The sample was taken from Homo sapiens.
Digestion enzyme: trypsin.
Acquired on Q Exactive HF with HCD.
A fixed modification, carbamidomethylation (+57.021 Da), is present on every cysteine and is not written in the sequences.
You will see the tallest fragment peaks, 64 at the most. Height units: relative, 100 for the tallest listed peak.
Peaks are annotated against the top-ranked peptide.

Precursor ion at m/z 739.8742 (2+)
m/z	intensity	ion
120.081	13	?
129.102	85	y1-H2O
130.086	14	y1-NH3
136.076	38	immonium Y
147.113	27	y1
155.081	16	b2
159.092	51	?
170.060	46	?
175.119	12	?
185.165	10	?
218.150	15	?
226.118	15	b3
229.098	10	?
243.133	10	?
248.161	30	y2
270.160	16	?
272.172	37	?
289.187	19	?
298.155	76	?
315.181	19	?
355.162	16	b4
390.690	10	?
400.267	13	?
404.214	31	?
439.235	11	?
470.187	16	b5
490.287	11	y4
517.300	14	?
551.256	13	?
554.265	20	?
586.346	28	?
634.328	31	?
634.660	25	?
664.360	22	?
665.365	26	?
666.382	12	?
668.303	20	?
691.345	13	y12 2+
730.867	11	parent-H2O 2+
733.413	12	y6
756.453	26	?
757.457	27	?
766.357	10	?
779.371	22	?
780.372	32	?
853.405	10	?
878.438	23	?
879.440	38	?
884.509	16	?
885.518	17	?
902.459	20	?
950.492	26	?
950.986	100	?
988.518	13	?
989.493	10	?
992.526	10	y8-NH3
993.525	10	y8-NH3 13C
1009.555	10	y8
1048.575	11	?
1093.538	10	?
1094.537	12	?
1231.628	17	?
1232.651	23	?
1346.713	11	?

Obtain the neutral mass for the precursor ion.
Result 1477.734 Da; calc: (m/z − 1.00728) × 2.

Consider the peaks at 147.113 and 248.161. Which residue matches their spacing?
They sit 101.048 apart, and that matches threonine (T) (residue mass 101.048).

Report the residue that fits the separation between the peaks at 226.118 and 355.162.
The distance between the peaks is 129.044, which fits the residue mass of glutamate (E), 129.043.

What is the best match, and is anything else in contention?
PGAEDYIKDLETK
Estimated confidence: secure, 99%

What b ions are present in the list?
b2, b3, b4 and b5.